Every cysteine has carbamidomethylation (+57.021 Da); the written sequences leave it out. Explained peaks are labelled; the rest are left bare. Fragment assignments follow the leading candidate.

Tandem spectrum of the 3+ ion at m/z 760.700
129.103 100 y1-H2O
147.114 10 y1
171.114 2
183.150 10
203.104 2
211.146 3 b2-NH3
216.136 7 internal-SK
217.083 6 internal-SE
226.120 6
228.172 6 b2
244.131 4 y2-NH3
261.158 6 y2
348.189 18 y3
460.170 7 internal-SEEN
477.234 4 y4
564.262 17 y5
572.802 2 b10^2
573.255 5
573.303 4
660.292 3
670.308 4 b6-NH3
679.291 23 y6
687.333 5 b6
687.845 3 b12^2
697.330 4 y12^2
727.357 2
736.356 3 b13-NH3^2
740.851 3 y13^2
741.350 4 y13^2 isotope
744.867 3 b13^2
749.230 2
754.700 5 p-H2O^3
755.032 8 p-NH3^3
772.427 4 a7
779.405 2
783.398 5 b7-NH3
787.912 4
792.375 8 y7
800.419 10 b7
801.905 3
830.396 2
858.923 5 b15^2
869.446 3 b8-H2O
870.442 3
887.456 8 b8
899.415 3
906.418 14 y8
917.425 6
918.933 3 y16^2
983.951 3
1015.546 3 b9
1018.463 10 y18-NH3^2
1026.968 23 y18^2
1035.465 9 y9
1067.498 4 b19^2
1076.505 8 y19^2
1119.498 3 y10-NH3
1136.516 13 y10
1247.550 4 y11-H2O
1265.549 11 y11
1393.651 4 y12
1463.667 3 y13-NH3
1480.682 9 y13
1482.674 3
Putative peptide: KVSEENISKETENIDSESNK
Est. probability: 99%
Molecular formula: C92H154N26O41
Backbone bonds with an ion: 17 of 19
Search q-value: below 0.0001
Protein match: Venom dipeptidyl peptidase 4 (LOC113501552, A0A7E5WD01)
Taxon: Trichoplusia ni
Precursor neutral mass: 2279.078 Da

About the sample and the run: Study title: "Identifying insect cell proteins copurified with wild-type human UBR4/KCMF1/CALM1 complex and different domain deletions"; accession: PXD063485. Organism: Trichoplusia ni. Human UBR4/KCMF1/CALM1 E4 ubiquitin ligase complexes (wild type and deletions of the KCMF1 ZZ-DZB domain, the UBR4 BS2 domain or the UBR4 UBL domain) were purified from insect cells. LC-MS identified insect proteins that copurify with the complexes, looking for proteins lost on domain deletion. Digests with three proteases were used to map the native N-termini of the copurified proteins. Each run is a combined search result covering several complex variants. Conditions of this sample: strain: High Five cells; material: purified recombinant human UBR4/KCMF1/CALM1 complex with copurified insect proteins; extract: HisTrap affinity and size-exclusion purification. Enzyme used for proteolysis: trypsin. Acquisition: HCD on Orbitrap Exploris 480.